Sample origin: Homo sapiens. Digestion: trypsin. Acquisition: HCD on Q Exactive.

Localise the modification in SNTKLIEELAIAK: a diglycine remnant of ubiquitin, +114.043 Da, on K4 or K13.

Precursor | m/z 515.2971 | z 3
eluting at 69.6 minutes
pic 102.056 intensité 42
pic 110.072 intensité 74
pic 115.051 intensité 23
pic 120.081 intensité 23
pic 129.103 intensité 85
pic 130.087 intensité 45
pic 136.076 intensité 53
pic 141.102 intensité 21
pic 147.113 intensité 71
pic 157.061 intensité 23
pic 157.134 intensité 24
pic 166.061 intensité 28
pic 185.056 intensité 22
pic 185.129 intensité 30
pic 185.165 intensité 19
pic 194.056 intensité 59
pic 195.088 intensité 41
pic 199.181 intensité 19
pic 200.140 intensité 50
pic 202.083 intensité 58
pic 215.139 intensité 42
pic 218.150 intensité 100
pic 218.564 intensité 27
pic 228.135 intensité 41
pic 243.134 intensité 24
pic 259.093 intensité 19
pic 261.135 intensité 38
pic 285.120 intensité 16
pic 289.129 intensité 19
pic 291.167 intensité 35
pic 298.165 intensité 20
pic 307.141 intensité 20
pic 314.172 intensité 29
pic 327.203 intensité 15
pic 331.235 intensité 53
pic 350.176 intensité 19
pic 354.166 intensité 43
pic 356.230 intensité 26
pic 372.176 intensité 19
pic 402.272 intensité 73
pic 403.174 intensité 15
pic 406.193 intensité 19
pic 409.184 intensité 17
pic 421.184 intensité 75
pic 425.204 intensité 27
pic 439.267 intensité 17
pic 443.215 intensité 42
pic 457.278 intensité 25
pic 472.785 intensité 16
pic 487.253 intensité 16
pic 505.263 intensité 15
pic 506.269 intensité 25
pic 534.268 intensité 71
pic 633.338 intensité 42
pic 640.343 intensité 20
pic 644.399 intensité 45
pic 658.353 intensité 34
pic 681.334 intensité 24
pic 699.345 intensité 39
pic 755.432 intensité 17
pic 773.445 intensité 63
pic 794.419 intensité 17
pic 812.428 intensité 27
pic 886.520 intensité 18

The fragment evidence, y1 at 147.113, y2 at 218.150 and y4 at 402.272, agrees with K4 but not with K13. It is on K4, making the peptide SNTK[GG]LIEELAIAK.

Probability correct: 99%
Peak assignments:
102.056 → imm. E
129.103 → y1-H2O
130.087 → y1-NH3
147.113 → y1
185.056 → b2-NH3
200.140 → y2-H2O
202.083 → b2
218.150 → y2
285.120 → b3-H2O
314.172 → int. ELA
331.235 → y3
354.166 → int. IEE-H2O
372.176 → int. IEE
402.272 → y4
439.267 → int. TK[GG]L-H2O
443.215 → int. EELA
457.278 → int. TK[GG]L
640.343 → b5-H2O
644.399 → y6
658.353 → b5
755.432 → y7-H2O
773.445 → y7
886.520 → y8